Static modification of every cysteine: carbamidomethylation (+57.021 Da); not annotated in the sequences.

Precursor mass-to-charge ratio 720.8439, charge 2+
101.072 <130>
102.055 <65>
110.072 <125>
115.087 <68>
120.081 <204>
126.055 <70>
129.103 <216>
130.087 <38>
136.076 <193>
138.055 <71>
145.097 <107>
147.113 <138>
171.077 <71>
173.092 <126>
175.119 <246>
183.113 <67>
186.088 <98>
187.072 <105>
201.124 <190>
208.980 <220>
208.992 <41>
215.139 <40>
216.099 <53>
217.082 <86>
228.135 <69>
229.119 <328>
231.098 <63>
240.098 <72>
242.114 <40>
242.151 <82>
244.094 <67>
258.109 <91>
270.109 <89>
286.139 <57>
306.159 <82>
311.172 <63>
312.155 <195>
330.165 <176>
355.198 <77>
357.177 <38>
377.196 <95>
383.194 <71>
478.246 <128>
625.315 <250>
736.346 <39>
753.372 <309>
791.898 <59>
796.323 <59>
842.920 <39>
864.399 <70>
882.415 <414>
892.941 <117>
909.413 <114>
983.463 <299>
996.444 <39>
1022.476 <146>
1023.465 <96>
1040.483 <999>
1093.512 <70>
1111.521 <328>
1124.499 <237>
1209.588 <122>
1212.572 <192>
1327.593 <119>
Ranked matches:
#1 LDTAGTEQFTAMR (prob. 99%)
PTMs: none; Chemical formula: C60H97N17O22S; Error: +1.2 ppm; Observed mass: 1439.673 Da
Fragment assignments:
* 175.119 = y1+
* 306.159 = y2+
* 377.196 = y3+
* 478.246 = y4+
* 625.315 = y5+
* 753.372 = y6+
* 882.415 = y7+
* 983.463 = y8+
* 1040.483 = y9+
* 1111.521 = y10+
* 1212.572 = y11+
* 1327.593 = y12+
* 229.119 = b2+
* 330.165 = b3+
* 736.346 = y6-NH3+
* 864.399 = y7-H2O+
* 1022.476 = y9-H2O+
* 1023.465 = y9-NH3+
* 1093.512 = y10-H2O+
* 312.155 = b3-H2O+
* 383.194 = b4-H2O+
* 201.124 = a2+
* 145.097 = internal TA-CO
* 173.092 = internal TA
* 217.082 = internal DT
* 231.098 = internal TE
* 240.098 = internal EQ-H2O
* 258.109 = internal EQ
* 101.072 = Q immonium
* 102.055 = E immonium
* 120.081 = F immonium

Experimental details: The sample originates from Homo sapiens. Precursor fragmentation: HCD.